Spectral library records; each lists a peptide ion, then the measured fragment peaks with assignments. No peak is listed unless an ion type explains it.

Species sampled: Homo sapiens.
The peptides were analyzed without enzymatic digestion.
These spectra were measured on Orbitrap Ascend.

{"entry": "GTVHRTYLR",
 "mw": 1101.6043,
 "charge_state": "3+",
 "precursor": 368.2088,
 "MZ": [110.071, 136.076, 141.066, 175.119, 237.135, 451.267, 463.770, 523.301, 552.316, 691.389, 708.417, 828.450, 845.474, 944.543],
 "intensity": [13, 5, 3, 8, 3, 3, 3, 3, 7, 5, 13, 18, 100, 55],
 "label": ["imm H", "imm Y", "b2-H2O", "y1", "internal VH", "y3", "y7-H2O++", "y8++", "y4", "y5-NH3", "y5", "y6-NH3", "y6", "y7"]}
Posterior probability: 0.99

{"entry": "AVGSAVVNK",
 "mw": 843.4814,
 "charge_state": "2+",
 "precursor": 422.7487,
 "MZ": [129.102, 130.086, 143.118, 147.113, 157.098, 159.077, 171.113, 228.134, 244.129, 258.145, 261.156, 287.172, 297.156, 315.166, 343.199, 357.214, 360.225, 414.235, 459.294, 485.275, 530.329, 617.362, 656.371, 674.384],
 "intensity": [9, 1, 42, 3, 2, 2, 6, 1, 3, 2, 22, 6, 3, 10, 2, 1, 13, 6, 3, 2, 5, 7, 2, 100],
 "label": ["y1-H2O", "y1-NH3", "a2", "y1", "internal VG", "internal SA", "b2", "b3", "y2-NH3", "internal SAV", "y2", "a4", "b4-H2O", "b4", "y3-NH3", "internal SAVV", "y3", "p-NH3++", "y4", "b6", "y5", "y6", "y7-H2O", "y7"]}
Posterior probability: 0.99

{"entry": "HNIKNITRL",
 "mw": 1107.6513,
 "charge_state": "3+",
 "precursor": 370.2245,
 "MZ": [110.071, 114.091, 186.124, 235.083, 252.109, 295.656, 304.169, 347.183, 364.552, 365.194, 389.251, 493.287, 502.335, 616.377],
 "intensity": [79, 37, 14, 14, 82, 66, 13, 42, 8, 35, 100, 7, 86, 81],
 "label": ["imm H", "y1-H2O", "y3-H2O++", "b2-NH3", "b2", "b5-NH3++", "b5++", "b3-H2O", "p-NH3+++", "b3", "y3", "b4", "y4", "y5"]}
Posterior probability: 0.99